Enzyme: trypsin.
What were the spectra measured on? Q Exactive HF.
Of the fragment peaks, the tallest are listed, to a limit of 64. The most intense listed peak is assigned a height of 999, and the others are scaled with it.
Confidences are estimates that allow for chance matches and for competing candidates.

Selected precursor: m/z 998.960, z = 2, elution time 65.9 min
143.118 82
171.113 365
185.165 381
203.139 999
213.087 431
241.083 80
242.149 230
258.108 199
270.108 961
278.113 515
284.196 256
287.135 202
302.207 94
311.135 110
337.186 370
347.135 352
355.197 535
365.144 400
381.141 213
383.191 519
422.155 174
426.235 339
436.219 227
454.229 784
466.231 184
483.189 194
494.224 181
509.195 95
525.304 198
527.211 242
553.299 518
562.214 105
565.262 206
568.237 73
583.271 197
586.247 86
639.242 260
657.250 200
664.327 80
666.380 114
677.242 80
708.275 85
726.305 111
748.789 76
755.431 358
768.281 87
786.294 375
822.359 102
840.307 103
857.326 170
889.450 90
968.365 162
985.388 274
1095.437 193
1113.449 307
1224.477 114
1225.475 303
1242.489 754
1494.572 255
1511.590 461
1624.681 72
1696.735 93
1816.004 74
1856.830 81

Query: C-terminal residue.
Alanine, symbol A.

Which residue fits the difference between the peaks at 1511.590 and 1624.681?
The step is 113.091; leucine or isoleucine (L/I) has residue mass 113.084 and matches it.

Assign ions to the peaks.
mz,ion
203.139,y2+
302.207,y3+
755.431,y8+
278.113,b2+
365.144,b3+
657.250,b5+
786.294,b6+
857.326,b7+
985.388,b8+
1113.449,b9+
1242.489,b10+
1511.590,b13+
1624.681,b14+
284.196,y3-H2O+
347.135,b3-H2O+
639.242,b5-H2O+
768.281,b6-H2O+
840.307,b7-NH3+
968.365,b8-NH3+
1095.437,b9-H2O+
1224.477,b10-H2O+
1494.572,b13-NH3+
143.118,GL-CO internal
171.113,GL internal
213.087,PD internal
242.149,GLA internal
258.108,QE internal
270.108,PDG internal
383.191,PDGL internal
422.155,YEE internal
454.229,PDGLA internal
553.299,PDGLAV internal

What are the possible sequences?
YNSYEEAQQEPDGLAVLA
Reliability: 0.99
Runners-up: none

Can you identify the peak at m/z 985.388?
The peak at m/z 985.388 is assigned to b8+, which represents the first 8 residues (YNSYEEAQ), charge 1+.

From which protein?
Carbonic anhydrase (A0A8C2RIB7), residues 146 to 163 (other genes whose proteins hold it: 3).

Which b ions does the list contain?
b2, b3, b5, b6, b7, b8, b9, b10, b13 and b14.